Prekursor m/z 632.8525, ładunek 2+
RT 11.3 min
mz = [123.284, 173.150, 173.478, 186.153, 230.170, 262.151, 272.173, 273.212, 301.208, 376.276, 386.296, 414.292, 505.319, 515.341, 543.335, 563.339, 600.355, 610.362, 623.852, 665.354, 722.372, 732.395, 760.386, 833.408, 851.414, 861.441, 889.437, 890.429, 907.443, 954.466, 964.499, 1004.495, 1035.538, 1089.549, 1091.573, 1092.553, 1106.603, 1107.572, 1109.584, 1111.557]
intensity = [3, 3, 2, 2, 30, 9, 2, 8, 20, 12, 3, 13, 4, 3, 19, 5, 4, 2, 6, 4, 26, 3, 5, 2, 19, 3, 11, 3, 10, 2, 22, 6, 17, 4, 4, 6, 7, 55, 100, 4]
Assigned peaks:
376.28: y1
505.32: y2
665.35: y3
722.37: y4
851.41: y5
964.50: y6
301.21: b1
414.29: b2
543.34: b3
600.36: b4
760.39: b5
889.44: b6
833.41: y5-H2O
273.21: a1
386.30: a2
515.34: a3
732.40: a5
861.44: a6
623.85: p-H2O++
230.17: tag ion
Potential peptides: {"[TMT6plex]-ALEGC[Carbamidomethyl]EK[TMT6plex]": "99%"}
Modified residues: a TMT 6/10/11-plex tag on the N-terminus, carbamidomethylation on C5 and a TMT 6/10/11-plex tag on K7
Calculated monoisotopic mass: 1263.6899 Da
Error: +0.5 ppm
Share of listed intensity explained: 47%
Species: Chlamydomonas reinhardtii
Measured neutral mass: 1263.690 Da
Order not fixed by the main ion series: none

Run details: The sample is from Chlamydomonas reinhardtii. Sample details: material: extracellular vesicles from culture medium. Digestion enzyme: trypsin. Measured on Orbitrap Fusion (HCD).